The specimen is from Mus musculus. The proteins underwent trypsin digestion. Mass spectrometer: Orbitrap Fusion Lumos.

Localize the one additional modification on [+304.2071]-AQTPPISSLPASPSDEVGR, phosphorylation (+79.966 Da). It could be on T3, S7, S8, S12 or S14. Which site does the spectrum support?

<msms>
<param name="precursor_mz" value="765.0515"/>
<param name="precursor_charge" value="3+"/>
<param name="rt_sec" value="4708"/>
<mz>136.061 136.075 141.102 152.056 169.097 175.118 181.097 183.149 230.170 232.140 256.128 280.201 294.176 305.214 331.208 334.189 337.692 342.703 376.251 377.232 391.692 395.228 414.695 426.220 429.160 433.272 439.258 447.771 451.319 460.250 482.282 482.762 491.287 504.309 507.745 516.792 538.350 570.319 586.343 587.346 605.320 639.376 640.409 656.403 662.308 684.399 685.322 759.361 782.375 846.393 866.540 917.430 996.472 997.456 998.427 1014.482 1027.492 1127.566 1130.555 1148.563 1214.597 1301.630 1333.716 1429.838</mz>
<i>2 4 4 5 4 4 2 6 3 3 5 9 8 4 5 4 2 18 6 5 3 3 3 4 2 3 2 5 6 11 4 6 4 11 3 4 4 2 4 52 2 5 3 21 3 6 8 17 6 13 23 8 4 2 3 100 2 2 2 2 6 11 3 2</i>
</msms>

Modified at T3: [+304.2071]-AQT[+79.9663]PPISSLPASPSDEVGR. ion(s): b(3) at 685.322, b(4) at 782.375 and y(13) at 1301.630 | fits: T3 | does not fit: S7. With the modification on T3 there is a fit to b(3) at 685.322, b(4) at 782.375 and y(13) at 1301.630; with it on S8 there is not. T3, not S12, is consistent with y(8) at 846.393, y(10) at 1014.482 and y(13) at 1301.630.

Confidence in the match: secure
Fragment assignments: internal PA-CO at 141.102, internal PA at 169.097, y(1) at 175.118, y(2) at 232.140, internal PAS at 256.128, tag ion at 305.214, y(3) at 331.208, b(1) at 376.251, internal PPIS at 395.228, y(8)-H2O++ at 414.695, internal PSDE at 429.160, y(4) at 460.250, b(2) at 504.309, y(10)++ at 507.745, b(3)-H3PO4 at 587.346, y(6) at 662.308, b(4)-H3PO4 at 684.399, b(3) at 685.322, y(7) at 759.361, b(4) at 782.375, y(8) at 846.393, y(9) at 917.430, y(10)-H2O at 996.472, y(10)-NH3 at 997.456, y(10) at 1014.482, y(11) at 1127.566, b(8)-H2O at 1148.563, y(12) at 1214.597, y(13) at 1301.630